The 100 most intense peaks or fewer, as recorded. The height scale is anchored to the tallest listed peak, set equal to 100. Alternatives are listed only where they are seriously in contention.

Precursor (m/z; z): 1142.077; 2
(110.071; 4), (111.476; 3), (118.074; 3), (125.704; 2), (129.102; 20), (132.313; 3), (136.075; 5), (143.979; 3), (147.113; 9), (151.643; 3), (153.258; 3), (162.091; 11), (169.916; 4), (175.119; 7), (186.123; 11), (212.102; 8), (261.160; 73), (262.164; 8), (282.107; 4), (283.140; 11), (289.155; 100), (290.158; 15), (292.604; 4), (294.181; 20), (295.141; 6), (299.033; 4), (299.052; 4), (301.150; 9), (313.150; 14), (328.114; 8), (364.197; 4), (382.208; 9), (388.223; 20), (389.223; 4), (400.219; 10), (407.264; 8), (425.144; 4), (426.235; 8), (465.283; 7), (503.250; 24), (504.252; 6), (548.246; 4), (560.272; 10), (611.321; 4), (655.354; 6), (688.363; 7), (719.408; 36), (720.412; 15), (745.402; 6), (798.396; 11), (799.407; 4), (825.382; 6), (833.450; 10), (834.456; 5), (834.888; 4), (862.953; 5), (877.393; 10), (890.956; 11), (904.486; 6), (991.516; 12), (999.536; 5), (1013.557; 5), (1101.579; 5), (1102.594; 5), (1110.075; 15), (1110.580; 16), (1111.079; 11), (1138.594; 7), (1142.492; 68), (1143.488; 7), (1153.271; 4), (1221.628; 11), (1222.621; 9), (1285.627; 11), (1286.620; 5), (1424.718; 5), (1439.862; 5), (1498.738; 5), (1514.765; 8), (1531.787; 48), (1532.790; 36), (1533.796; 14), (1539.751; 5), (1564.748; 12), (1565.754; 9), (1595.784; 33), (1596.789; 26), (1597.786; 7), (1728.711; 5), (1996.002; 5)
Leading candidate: (+26.02)-VYVDGKPNVM(+15.99)FSANPSQIFK
Confidence: very likely
Could also be: -
Monoisotopic mass: 2282.1405 Da; Intensity explained: 74%; Bond coverage: 15 of 19; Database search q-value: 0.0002; Neutral mass: 2282.139 Da; Order taken from the database: V1-Y2, N8-V9, P15-Q17
Fragment matches:
mz,ion
129.102,y1-18
136.075,Imm-Y
147.113,y1
186.123,int GK
212.102,int PN
261.160,a2
262.164,a2 13C
283.140,int ANP
289.155,b2
290.158,b2 13C
294.181,y2
295.141,int PSQ-18
301.150,int DGK
313.150,int PSQ
388.223,b3
389.223,b3 13C
400.219,int VDGK
407.264,y3
426.235,int PSQI
503.250,b4
504.252,b4 13C
560.272,b5
688.363,b6
719.408,y6
720.412,y6 13C
798.396,y14^2
833.450,y7
834.456,y7 13C
890.956,y16^2
904.486,y8
991.516,y9
1110.075,prec-64^2
1110.580,prec-64^2 13C
1111.079,prec-64^2 13C2
1138.594,y10
1221.628,y11-64
1222.621,y11-64 13C
1285.627,y11
1286.620,y11 13C
1498.738,y13
1531.787,y14-64
1532.790,y14-64 13C
1533.796,y14-64 13C2
1564.748,b14
1565.754,b14 13C
1595.784,y14
1596.789,y14 13C
1597.786,y14 13C2

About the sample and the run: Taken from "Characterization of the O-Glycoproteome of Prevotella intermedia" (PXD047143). Organism: Prevotella intermedia ATCC 25611 = DSM 20706. Recorded for this sample: strain: ATCC 25611. For digestion, trypsin was used. Instrument for these spectra: Orbitrap Fusion Lumos.